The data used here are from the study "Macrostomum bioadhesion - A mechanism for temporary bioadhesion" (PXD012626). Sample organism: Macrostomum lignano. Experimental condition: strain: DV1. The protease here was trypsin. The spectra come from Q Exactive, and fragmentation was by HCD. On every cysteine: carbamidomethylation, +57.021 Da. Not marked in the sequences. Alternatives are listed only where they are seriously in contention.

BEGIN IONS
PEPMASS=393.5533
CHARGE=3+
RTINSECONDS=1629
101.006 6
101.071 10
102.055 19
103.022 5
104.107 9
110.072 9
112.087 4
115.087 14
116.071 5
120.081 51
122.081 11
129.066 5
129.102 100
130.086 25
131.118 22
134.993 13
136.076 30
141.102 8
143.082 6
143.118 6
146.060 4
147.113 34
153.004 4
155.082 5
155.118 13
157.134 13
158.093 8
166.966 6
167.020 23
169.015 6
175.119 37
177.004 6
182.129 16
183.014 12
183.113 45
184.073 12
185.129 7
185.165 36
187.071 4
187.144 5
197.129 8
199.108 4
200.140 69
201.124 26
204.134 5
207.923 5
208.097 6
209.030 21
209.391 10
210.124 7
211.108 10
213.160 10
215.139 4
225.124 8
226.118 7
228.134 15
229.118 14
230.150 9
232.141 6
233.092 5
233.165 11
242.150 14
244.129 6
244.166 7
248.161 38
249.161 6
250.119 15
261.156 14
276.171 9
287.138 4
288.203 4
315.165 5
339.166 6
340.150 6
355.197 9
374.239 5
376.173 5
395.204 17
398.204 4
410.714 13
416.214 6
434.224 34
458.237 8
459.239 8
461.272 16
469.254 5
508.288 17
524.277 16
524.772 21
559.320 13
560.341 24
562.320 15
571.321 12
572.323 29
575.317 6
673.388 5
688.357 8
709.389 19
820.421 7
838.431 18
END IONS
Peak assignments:
y1 +K 147.113
y2 +T 248.161
y4 +GE 434.224
y5 +K 562.320
y6 +F 709.389
y6++ 355.197
y7 +E 838.431
y8++ +V 469.254
b2 +IQ 242.150
y1-H2O 129.102
y1-NH3 130.086
y2-H2O 230.150
y2-NH3++ 116.071
y4-H2O 416.214
y7-H2O 820.421
y7-H2O++ 410.714
y9-H2O++ 524.277
y9-NH3++ 524.772
b2-NH3 225.124
internal KGE 315.165
immonium Q 101.071
immonium E 102.055
immonium F 120.081
Peptide call: IQVEFKGETK, secure
Modifications: none
Formula: C53H87N13O17
Matched intensity: 35%
Cleavages seen: 7 of 9
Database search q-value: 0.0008
Observed mass: 1177.638 Da